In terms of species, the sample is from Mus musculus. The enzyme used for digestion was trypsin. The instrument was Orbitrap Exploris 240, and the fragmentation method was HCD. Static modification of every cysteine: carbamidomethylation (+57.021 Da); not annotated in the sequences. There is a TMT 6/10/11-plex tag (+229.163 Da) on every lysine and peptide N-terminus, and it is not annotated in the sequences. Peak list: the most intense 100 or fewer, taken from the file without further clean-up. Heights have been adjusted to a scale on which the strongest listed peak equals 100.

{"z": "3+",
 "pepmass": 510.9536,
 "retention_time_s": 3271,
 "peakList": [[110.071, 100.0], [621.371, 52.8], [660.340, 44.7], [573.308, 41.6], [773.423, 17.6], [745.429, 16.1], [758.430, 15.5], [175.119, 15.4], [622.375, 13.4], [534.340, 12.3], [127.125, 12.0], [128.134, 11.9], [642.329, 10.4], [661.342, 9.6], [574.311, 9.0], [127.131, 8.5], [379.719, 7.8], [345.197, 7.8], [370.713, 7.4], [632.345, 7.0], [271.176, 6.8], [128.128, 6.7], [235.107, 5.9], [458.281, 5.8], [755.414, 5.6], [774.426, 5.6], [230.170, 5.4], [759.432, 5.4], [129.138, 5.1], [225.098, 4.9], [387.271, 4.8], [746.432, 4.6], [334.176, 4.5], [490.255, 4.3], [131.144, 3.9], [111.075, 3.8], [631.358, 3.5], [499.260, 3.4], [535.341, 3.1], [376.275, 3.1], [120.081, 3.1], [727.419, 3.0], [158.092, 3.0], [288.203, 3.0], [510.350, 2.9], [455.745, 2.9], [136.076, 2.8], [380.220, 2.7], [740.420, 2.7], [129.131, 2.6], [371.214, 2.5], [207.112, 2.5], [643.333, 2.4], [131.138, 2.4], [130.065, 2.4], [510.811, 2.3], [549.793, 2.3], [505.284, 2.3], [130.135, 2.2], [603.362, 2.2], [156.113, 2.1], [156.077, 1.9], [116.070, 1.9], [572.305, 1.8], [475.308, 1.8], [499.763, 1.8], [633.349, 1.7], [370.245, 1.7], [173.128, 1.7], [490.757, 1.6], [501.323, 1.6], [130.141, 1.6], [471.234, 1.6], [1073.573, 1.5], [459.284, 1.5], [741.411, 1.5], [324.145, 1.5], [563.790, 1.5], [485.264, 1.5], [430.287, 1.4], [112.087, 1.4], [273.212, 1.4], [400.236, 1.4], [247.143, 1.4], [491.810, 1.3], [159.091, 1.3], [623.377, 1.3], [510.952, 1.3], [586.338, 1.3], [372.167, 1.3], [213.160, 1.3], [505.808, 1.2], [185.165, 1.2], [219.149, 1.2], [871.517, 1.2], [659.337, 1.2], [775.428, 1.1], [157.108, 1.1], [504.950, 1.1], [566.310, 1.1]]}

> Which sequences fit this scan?
DLDSLHSFVLR
Conf.: very high
Other contenders: none close

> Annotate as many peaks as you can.
110.071 -> imm. H, 111.075 -> imm. H 13C, 112.087 -> imm. R-NH3, 120.081 -> imm. F, 127.125 -> tag reporter, 127.131 -> tag reporter, 128.128 -> tag reporter, 128.134 -> tag reporter, 129.131 -> tag reporter, 129.138 -> tag reporter, 130.135 -> tag reporter, 130.141 -> tag reporter, 131.138 -> tag reporter, 131.144 -> tag reporter, 157.108 -> y1-H2O, 158.092 -> y1-NH3, 175.119 -> y1, 185.165 -> internal VL-CO, 207.112 -> internal SF-CO, 213.160 -> internal VL, 219.149 -> internal FV-CO, 225.098 -> internal HS, 230.170 -> cleaved tag, 235.107 -> internal SF, 247.143 -> internal FV, 271.176 -> y2-NH3, 288.203 -> y2, 334.176 -> internal SFV, 345.197 -> b1, 370.245 -> y3-NH3, 370.713 -> y6-H2O^2, 371.214 -> y6-H2O^2 13C, 372.167 -> internal HSF, 379.719 -> y6^2, 380.220 -> y6^2 13C, 387.271 -> y3, 430.287 -> a2, 455.745 -> b6^2, 458.281 -> b2, 459.284 -> b2 13C, 471.234 -> internal HSFV, 490.255 -> b7-H2O^2, 490.757 -> b7-H2O^2 13C, 499.260 -> b7^2, 499.763 -> b7^2 13C, 504.950 -> precursor-H2O^3, 510.952 -> precursor^3, 534.340 -> y4, 535.341 -> y4 13C, 563.790 -> b8-H2O^2, 573.308 -> b3, 574.311 -> b3 13C, 603.362 -> y5-H2O, 621.371 -> y5, 622.375 -> y5 13C, 623.377 -> y5 13C2, 632.345 -> a4, 633.349 -> a4 13C, 642.329 -> b4-H2O, 643.333 -> b4-H2O 13C, 660.340 -> b4, 661.342 -> b4 13C, 740.420 -> y6-H2O, 741.411 -> y6-NH3, 745.429 -> a5, 746.432 -> a5 13C, 755.414 -> b5-H2O, 758.430 -> y6, 759.432 -> y6 13C, 773.423 -> b5, 774.426 -> b5 13C, 775.428 -> b5 13C2, 871.517 -> y7, 1073.573 -> y9

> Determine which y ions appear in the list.
y1, y2, y3, y4, y5, y6, y7 and y9.

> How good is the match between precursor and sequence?
Calculation gives m/z 510.9541, hence an error of -1.0 ppm.